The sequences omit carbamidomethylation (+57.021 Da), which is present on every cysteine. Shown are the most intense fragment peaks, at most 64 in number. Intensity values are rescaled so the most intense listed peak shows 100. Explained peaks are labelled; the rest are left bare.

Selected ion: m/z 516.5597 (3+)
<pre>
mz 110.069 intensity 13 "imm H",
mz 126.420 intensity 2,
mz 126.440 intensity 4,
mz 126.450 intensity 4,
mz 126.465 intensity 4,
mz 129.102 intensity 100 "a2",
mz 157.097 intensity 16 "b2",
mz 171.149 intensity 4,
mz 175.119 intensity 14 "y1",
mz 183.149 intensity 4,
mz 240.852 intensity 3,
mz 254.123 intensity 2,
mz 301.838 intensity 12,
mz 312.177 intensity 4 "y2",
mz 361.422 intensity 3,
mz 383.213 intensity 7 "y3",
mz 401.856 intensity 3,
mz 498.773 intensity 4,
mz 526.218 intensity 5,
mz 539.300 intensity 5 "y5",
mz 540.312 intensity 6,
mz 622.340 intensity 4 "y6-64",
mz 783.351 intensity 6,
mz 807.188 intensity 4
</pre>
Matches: {"GVEYM(ox)HEM(ox)GVAHR": "90%"}
Elemental formula: C64H98N20O21S2
Share of listed intensity explained: 70%
Backbone bonds with an ion: 5 of 12
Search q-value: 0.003
Source protein: non-specific serine/threonine protein kinase (SMACR_05353, A0A8S8ZZ01)
Measured neutral mass: 1546.657 Da
Stretches of unproven order: G1-V2, E3-M8, G9-V10

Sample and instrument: The sample is from Sordaria macrospora. Sample details: strain: R19027 (wild type); genotype: wild type; genome: PRJNA391581; material: mycelium; time: 7 days; medium: BMM liquid medium; method: trypsin digestion, pH 8. Protease used: trypsin.